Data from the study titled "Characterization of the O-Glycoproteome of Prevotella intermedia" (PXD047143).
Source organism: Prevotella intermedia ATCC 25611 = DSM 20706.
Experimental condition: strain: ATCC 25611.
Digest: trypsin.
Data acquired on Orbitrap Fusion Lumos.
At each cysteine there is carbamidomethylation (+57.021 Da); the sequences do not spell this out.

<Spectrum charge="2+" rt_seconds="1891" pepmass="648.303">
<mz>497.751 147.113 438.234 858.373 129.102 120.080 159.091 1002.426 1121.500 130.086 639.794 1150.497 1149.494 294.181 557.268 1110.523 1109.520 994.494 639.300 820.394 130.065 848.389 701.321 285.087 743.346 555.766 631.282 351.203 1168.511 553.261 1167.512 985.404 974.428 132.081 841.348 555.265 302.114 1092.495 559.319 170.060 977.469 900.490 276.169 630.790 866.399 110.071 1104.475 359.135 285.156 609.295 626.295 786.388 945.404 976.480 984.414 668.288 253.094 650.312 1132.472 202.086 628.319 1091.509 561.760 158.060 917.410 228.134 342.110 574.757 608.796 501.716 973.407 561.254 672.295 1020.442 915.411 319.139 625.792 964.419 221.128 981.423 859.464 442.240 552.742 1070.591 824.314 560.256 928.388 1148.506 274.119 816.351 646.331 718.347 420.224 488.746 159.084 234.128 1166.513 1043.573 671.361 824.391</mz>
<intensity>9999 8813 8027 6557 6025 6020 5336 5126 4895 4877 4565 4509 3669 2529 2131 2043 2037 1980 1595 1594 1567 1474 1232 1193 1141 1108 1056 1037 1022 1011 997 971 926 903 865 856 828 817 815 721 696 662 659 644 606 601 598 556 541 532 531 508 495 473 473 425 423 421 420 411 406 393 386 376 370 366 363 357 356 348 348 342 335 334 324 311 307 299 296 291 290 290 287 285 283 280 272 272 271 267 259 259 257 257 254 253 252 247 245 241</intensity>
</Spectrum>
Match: WDGLRGDSDFK (65%) or WDGLRDGSDFK (35%)
Two adjacent residues could be the other way round.
Precursor neutral mass: 1294.591 Da
Peak annotations for the leading candidate:
y1	147.11
y2	294.18
y6	668.29
y7	824.39
y9	994.49
y9²⁺	497.75
y10	1109.52
y10²⁺	555.27
b2	302.11
b3	359.14
b5	628.32
b9	1002.43
b9²⁺	501.72
b10	1149.49
y1-H2O	129.10
y1-NH3	130.09
y2-H2O	276.17
y9-H2O	976.48
y9-NH3	977.47
y9-H2O²⁺	488.75
y10-H2O	1091.51
y10-NH3	1092.50
b9-H2O	984.41
b9-NH3	985.40
b10-NH3	1132.47
a2	274.12
a9	974.43
a10	1121.50
prec-H2O²⁺	639.30
prec-NH3²⁺	639.79
internal DGLR	442.24
immonium F	120.08
immonium W	159.09
y10²⁺ iso1	555.77
y10 iso1	1110.52
b10 iso1	1150.50